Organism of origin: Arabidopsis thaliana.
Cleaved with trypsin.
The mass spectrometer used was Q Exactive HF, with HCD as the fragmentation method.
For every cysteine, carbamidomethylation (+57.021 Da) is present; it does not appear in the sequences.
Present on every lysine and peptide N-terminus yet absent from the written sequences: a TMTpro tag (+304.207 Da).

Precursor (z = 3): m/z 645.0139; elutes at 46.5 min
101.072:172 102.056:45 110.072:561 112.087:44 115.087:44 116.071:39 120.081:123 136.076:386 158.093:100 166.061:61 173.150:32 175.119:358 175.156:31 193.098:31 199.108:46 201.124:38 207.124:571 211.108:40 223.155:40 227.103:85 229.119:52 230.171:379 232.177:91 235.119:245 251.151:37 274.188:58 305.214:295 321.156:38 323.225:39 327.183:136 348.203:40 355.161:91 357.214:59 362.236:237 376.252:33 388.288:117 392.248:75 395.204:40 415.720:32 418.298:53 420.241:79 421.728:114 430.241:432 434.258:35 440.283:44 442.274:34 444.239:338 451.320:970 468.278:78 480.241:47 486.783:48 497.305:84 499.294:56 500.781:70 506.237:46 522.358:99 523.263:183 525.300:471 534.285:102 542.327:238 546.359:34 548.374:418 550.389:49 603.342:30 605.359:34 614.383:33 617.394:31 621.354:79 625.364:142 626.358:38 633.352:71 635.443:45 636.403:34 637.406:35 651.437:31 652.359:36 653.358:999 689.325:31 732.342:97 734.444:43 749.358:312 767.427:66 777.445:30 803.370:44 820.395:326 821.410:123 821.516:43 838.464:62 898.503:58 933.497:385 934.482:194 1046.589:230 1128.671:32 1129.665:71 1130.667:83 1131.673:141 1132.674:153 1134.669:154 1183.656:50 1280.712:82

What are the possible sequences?
1) GYQPHLIAPEQGYR (99%)

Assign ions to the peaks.
175.119 y1, 395.204 y3, 523.263 y4, 749.358 y6, 820.395 y7, 362.236 b1, 525.300 b2, 653.358 b3, 444.239 b5^2+, 500.781 b6^2+, 158.093 y1-NH3, 321.156 y2-NH3, 506.237 y4-NH3, 803.370 y7-NH3, 497.305 a2, 625.364 a3, 348.203 internal PHL, 355.161 internal PEQ, 101.072 Q immonium, 102.056 E immonium, 110.072 H immonium, 112.087 R-NH3 immonium, 136.076 Y immonium, 305.214 intact tag

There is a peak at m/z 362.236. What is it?
m/z 362.236 is due to b1, that is, the first residue (G), charge 1+.